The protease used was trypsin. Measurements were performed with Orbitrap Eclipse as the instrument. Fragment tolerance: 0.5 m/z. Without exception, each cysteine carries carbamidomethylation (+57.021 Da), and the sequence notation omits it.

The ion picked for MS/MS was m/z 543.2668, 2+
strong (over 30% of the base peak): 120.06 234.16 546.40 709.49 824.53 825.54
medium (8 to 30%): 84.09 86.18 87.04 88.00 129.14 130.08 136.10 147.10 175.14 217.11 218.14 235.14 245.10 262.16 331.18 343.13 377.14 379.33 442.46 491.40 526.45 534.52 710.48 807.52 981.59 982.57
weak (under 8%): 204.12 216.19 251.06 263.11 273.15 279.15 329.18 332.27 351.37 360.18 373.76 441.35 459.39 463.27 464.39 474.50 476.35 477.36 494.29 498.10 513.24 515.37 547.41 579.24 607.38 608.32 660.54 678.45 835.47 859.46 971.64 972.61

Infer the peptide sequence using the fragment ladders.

For precursor m/z 543.2668 and charge 2+: neutral mass 1084.519 Da.

y ions read from the C-terminal end; the starting point is water plus a proton (19.018):
y1 147.10: +128.08 = K/Q
y2 218.14: +71.04 = A
y3 331.18: +113.04 = L/I
y4 459.39: +128.21 = K/Q
y5 546.40: +87.01 = S
y6 709.49: +163.09 = Y
y7 824.53: +115.04 = D
y8 971.64: +147.11 = F
From: last y ion; to: whole peptide (MH+); difference: 113.89 = N

For the b series, read from the N-terminus and start from a proton (1.007):
b2 262.16: +261.15 = maybe C(+57.02) + T, or F + N, or M(+15.99) + N; order not shown
b3 377.14: +114.98 = D

Peptide match NFDYSQLAK; calc. mass 1084.519 Da. The steps do not tell L from I or K from Q, so the letters chosen there are not shown by the ladders.

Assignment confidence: firm
Fragment ions:
m/z 86.18: imm. L/I
m/z 120.06: imm. F
m/z 129.14: y1-18
m/z 130.08: y1-17
m/z 136.10: imm. Y
m/z 147.10: y1
m/z 218.14: y2
m/z 234.16: a2
m/z 245.10: b2-17
m/z 262.16: b2
m/z 331.18: y3
m/z 360.18: b3-17
m/z 377.14: b3
m/z 441.35: y4-18
m/z 459.39: y4
m/z 534.52: precursor-18(2+)
m/z 546.40: y5
m/z 547.41: y5 13C
m/z 709.49: y6
m/z 710.48: y6 13C
m/z 824.53: y7
m/z 825.54: y7 13C
m/z 971.64: y8